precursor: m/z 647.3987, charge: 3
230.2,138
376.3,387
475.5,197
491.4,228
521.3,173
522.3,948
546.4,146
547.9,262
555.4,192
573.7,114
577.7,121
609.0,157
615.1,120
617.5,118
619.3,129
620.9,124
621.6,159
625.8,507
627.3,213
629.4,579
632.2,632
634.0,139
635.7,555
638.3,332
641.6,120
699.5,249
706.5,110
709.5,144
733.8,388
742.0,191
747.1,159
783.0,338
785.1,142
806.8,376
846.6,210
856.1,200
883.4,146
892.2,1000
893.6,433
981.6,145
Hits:
1) [TMT6plex]-VFDVRLNGHVVVK[TMT6plex], likely
2) [TMT6plex]-DIQSLPRNAALRK[TMT6plex], long shot
Peak annotations, assuming the first:
- 376.3: y1
- 475.5: y2
- 981.6: y7
- 491.4: y7²⁺
- 547.9: y8²⁺
- 625.8: y9²⁺
- 806.8: y12²⁺
- 846.6: b5
- 733.8: b11²⁺
- 783.0: b12²⁺
- 522.3: b12³⁺
- 641.6: precursor-H2O³⁺

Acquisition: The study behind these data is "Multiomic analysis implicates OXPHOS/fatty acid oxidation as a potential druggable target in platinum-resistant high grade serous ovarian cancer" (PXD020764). The sample is from Homo sapiens. Recorded for this sample: material: cells; health: high grade serous ovarian cancer; extract: acetyl-lysine peptide enrichment (acetylome); multiplexed conditions: cell line pairs (platinum-sensitive and resistant), carboplatin 8 h, 24 h or vehicle, plus bridge channel. Cleavage enzyme: trypsin. How were the spectra acquired? On Orbitrap Fusion, using CID. Fragment m/z values are accurate only to about 0.5.